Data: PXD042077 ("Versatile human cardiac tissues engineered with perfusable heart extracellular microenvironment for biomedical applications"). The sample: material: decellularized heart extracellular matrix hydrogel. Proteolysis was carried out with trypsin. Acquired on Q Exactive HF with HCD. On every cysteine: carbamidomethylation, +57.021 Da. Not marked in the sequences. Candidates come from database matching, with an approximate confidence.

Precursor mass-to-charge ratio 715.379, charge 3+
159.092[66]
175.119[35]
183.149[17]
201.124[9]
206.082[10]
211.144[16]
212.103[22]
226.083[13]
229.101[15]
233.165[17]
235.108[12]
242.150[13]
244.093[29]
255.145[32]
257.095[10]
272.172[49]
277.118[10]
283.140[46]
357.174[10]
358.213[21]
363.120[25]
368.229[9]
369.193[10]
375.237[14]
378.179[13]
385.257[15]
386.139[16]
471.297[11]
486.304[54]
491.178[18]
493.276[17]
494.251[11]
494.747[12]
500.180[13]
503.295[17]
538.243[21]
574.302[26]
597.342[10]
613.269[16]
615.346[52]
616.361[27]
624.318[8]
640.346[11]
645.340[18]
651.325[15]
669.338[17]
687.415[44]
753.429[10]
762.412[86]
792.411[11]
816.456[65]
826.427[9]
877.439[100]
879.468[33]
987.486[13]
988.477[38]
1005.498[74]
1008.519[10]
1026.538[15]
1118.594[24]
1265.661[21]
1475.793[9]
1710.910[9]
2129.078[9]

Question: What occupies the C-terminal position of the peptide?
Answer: R (arginine).

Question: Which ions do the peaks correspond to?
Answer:
877.439 y7+
762.412 y6+
1005.498 y8+
159.092 W immonium
486.304 y4+
615.346 y5+
272.172 y2+
283.140 int. PNA
988.477 y8-NH3+
175.119 y1+
879.468 b8+
255.145 y2-NH3+
244.093 int. QD
1118.594 y9+
212.103 int. PN
358.213 int. PIF
1265.661 y10+
669.338 b6+
183.149 int. PI-CO
493.276 int. PNAPI
211.144 int. PI
1026.538 b9+
651.325 b6-H2O+
385.257 y3+
987.486 y8-H2O+
242.150 int. IQ
494.747 y8-NH3++
640.346 int. PNAPIF
494.251 y8-H2O++
471.297 int. PIFI
277.118 int. FE
357.174 int. IQD
597.342 y5-H2O+
1008.519 b9-H2O+
369.193 b3-H2O+
368.229 y3-NH3+
201.124 b2+
1475.793 y12+
624.318 y10-H2O++

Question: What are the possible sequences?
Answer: LSWPNAPIFIQDFETLPR
Probability correct: 99%

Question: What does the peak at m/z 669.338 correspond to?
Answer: What appears at m/z 669.338 is b6+, namely the first 6 residues (LSWPNA), charge 1+.